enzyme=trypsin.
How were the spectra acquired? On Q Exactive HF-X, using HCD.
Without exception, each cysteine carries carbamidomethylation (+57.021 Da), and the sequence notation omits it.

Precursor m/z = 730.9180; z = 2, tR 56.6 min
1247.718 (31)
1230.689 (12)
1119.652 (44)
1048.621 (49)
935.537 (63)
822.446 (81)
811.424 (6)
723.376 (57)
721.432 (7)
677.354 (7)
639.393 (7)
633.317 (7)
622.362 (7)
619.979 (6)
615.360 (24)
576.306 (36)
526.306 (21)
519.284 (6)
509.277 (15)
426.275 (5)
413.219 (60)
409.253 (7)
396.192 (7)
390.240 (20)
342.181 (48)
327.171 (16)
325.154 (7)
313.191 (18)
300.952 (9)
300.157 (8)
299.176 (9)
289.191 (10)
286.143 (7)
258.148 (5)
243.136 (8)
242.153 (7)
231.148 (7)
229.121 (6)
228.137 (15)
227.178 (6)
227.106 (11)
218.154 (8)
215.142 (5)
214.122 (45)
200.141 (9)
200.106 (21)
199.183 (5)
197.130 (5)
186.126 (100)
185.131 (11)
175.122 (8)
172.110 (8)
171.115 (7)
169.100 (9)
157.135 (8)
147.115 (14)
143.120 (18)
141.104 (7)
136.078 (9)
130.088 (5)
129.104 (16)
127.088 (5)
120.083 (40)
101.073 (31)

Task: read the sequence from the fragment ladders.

The 2+ precursor ion, m/z 730.9180, has neutral mass 1459.821 Da.

In the y series, reading runs from the C-terminus and begins at water plus a proton (19.018):
y1 147.115: +128.097 = K
y2 218.154: +71.039 = A
y3 289.191: +71.037 = A
y4 390.240: +101.049 = T
y5 519.284: +129.044 = E
y6 576.306: +57.022 = G
y7 723.376: +147.070 = F
y8 822.446: +99.070 = V
y9 935.537: +113.091 = L/I
y10 1048.621: +113.084 = L/I
y11 1119.652: +71.031 = A
y12 1247.718: +128.066 = Q
Gap from the last y ion to MH+: 213.11 = a gap, perhaps G + R, or N + V

b-ion ladder, read starting at the N-terminus, from a single proton (1.007):
b2 214.122: +213.115 = a gap, perhaps G + R, or N + V
b3 342.181: +128.059 = Q
b4 413.219: +71.038 = A
b5 526.306: +113.087 = L/I
b6 639.393: +113.087 = L/I

From these steps alone: <gap 213.115>QALLVFGETAAK. Mass does not tell L from I, so L stands for either.

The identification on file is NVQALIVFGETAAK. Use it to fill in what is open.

213.115 Da is NV, whose residues add up to 213.111.
Peptide mass: 1459.803 Da (calculated).

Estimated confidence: confident
Ion assignments: 101.07 = imm. Q; 120.08 = imm. F; 129.10 = y1-H2O; 130.09 = y1-NH3; 147.12 = y1; 157.14 = internal-AL-CO; 172.11 = internal-QA-CO; 185.13 = internal-AL; 186.13 = a2; 199.18 = internal-LI-CO; 200.11 = internal-QA; 200.14 = y2-H2O; 214.12 = b2; 218.15 = y2; 227.18 = internal-LI; 228.14 = internal-VQ; 289.19 = y3; 299.18 = internal-VQA; 313.19 = internal-QAL; 325.15 = b3-NH3; 342.18 = b3; 390.24 = y4; 396.19 = b4-NH3; 413.22 = b4; 426.28 = internal-QALI; 509.28 = b5-NH3; 519.28 = y5; 526.31 = b5; 576.31 = y6; 615.36 = y12-H2O 2+; 622.36 = b6-NH3; 639.39 = b6; 721.43 = b7-NH3; 723.38 = y7; 822.45 = y8; 935.54 = y9; 1048.62 = y10; 1119.65 = y11; 1230.69 = y12-NH3; 1247.72 = y12